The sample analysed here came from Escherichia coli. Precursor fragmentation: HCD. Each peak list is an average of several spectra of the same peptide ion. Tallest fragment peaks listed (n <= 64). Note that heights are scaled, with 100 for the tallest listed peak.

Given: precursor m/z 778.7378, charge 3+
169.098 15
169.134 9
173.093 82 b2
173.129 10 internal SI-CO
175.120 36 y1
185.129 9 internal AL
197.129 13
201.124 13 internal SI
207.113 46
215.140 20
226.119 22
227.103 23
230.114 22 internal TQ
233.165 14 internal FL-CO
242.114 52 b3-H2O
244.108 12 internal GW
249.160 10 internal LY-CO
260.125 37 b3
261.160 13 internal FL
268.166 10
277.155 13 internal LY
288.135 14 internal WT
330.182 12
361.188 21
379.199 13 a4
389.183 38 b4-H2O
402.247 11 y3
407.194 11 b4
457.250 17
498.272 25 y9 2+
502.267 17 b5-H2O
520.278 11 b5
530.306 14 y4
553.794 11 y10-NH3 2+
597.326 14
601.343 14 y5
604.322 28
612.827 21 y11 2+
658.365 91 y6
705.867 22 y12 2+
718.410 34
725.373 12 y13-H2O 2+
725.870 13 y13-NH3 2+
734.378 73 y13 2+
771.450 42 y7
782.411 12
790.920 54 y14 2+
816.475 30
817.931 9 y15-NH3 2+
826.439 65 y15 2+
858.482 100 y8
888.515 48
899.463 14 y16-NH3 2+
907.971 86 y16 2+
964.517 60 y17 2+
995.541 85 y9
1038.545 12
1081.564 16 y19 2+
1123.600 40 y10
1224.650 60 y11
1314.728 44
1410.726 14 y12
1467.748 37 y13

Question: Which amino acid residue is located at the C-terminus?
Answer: R, that is, arginine.

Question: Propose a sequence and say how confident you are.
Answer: TASFLYALGWTQHSIGAQNIR
Estimated probability: 99%

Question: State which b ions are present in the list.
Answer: b2, b3, b4 and b5.

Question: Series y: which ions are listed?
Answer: y1, y3, y4, y5, y6, y7, y8, y9, y10, y11, y12, y13, y14, y15, y16, y17 and y19.

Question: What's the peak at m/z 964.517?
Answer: m/z 964.517 corresponds to y17 2+, i.e. the last 17 residues (LYALGWTQHSIGAQNIR), charge 2+.